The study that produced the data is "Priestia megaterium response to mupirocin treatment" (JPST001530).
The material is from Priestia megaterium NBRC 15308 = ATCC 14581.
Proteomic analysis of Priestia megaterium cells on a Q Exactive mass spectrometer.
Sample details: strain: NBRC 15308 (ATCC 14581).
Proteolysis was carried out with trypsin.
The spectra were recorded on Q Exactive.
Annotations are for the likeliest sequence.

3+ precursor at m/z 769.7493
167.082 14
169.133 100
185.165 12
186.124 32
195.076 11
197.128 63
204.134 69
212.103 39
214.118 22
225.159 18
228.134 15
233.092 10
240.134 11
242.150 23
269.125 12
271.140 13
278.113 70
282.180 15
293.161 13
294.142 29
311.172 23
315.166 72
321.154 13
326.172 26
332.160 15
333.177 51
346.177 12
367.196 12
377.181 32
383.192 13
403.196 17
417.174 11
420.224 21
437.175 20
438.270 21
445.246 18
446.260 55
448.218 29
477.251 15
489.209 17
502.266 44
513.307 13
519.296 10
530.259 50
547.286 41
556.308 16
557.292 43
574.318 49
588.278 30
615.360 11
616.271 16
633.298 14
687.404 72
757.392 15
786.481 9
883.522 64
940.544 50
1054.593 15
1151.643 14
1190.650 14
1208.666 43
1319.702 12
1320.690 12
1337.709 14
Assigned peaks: 204.134 -> y2 +GK, 333.177 -> y3 +E, 446.260 -> y4 +I, 574.318 -> y5 +Q, 687.404 -> y6 +I, 786.481 -> y7 +V, 883.522 -> y8 +P, 940.544 -> y9 +G, 1054.593 -> y10 +N, 1151.643 -> y11 +P, 1208.666 -> y12 +G, 1337.709 -> y13 +E, 448.218 -> b4, 547.286 -> b5 +V, 186.124 -> y2-H2O, 315.166 -> y3-H2O, 556.308 -> y5-H2O, 557.292 -> y5-NH3, 1190.650 -> y12-H2O, 1319.702 -> y13-H2O, 1320.690 -> y13-NH3, 530.259 -> b5-NH3, 757.392 -> b7-NH3, 420.224 -> a4, 519.296 -> a5, 169.133 -> internal PV-CO, 197.128 -> internal PV, 212.103 -> internal NP, 214.118 -> internal NV, 228.134 -> internal IN, 242.150 -> internal IQ, 269.125 -> internal GPN, 278.113 -> internal YN, 311.172 -> internal NPV, 326.172 -> internal PVE, 377.181 -> internal YNV, 383.192 -> internal PVEG, 438.270 -> internal PVIQ
Sequences that fit:
1. GLYNVINPVEGPNGPVIQIEGK (confident)
Elemental formula: C104H167N27O32
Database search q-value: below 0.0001
Stretches of unproven order: G1-N4, I6-V9, G21-K22